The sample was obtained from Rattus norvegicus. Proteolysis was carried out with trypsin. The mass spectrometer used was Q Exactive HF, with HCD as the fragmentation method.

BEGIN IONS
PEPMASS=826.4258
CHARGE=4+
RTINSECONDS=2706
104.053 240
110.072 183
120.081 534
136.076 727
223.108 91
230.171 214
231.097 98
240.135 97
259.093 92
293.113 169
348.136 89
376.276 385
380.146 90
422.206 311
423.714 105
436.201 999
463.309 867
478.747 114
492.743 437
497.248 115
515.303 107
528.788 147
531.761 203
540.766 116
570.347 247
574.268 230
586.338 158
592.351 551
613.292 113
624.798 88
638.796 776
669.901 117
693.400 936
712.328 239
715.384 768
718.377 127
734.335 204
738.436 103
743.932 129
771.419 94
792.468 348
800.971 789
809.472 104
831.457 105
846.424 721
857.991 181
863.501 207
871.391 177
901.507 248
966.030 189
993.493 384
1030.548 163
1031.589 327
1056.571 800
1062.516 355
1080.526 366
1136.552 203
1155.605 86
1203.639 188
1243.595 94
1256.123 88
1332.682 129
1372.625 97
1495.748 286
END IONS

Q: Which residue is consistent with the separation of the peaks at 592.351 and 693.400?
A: The separation is 101.049, consistent with threonine (T) at residue mass 101.048.

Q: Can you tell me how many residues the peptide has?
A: Its length is 24 residues.

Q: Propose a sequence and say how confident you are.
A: (+229.16)-GEVAEMFSYEESNPK(+229.16)DPAAVTESK(+229.16) [firm, 99%]

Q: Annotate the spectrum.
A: 376.276: y1, 463.309: y2, 592.351: y3, 693.400: y4, 792.468: y5, 863.501: y6, 1031.589: y8, 800.971: y11++, 857.991: y12++, 901.507: y13++, 966.030: y14++, 1030.548: y15++, 1155.605: y17++, 515.303: b3, 586.338: b4, 715.384: b5, 846.424: b6, 993.493: b7, 1080.526: b8, 1243.595: b9, 1372.625: b10, 1136.552: b16++, 1256.123: b19++, 743.932: y10-NH3++, 1062.516: b8-H2O, 231.097: internal TE, 240.135: internal PAA, 259.093: internal EE, 293.113: internal YE, 380.146: internal SYE, 570.347: internal PK(+229.16)D, 738.436: internal PK(+229.16)DPA, 809.472: internal PK(+229.16)DPAA, 104.053: immonium M, 120.081: immonium F, 136.076: immonium Y, 230.171: cleaved tag

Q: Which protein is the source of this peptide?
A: Histocompatibility 13 (Predicted), isoform CRA_d (Hm13, A6KHP9), residues 338 to 361.

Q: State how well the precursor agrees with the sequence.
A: The computed m/z is 826.4231; the error is therefore +3.3 ppm.